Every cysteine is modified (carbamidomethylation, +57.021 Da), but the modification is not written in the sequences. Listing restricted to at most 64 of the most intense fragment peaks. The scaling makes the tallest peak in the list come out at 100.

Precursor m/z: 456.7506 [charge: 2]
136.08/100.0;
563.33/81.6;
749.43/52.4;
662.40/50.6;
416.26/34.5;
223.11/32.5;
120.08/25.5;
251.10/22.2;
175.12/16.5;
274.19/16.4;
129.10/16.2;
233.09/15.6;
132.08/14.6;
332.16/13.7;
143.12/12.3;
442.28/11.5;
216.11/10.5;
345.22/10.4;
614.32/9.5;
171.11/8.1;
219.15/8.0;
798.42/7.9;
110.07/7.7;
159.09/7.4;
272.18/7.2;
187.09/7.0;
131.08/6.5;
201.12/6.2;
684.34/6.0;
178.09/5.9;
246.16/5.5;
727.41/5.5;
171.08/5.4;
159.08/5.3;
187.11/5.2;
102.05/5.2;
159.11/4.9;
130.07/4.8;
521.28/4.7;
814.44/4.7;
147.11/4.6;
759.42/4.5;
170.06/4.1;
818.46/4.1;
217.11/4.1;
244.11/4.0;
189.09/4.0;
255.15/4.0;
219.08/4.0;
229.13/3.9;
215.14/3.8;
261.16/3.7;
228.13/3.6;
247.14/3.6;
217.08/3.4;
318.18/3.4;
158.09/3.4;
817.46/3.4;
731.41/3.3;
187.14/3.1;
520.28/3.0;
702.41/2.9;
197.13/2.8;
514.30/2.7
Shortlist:
1. YSVFAVAR (confidence 0.99)
Modifications: none
Monoisotopic mass: 911.4865 Da
Precursor error: +0.2 ppm
Matched intensity: 68%
Backbone bonds with an ion: 7 of 7
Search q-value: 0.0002
Residues whose order the peaks leave open: none
What each peak is: 120.08 [immonium F]; 136.08 [immonium Y]; 143.12 [int. AV-CO]; 158.09 [y_1-NH3]; 159.11 [int. SV-CO]; 171.11 [int. AV]; 175.12 [y_1]; 187.11 [int. SV]; 219.15 [int. VF-CO]; 223.11 [a_2]; 229.13 [y_2-NH3]; 233.09 [b_2-H2O]; 246.16 [y_2]; 247.14 [int. VF]; 251.10 [b_2]; 318.18 [int. VFA]; 332.16 [b_3-H2O]; 345.22 [y_3]; 416.26 [y_4]; 563.33 [y_5]; 662.40 [y_6]; 731.41 [y_7-H2O]; 749.43 [y_7]

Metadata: Enzyme used for proteolysis: trypsin. Acquired on Orbitrap Exploris 480 with HCD.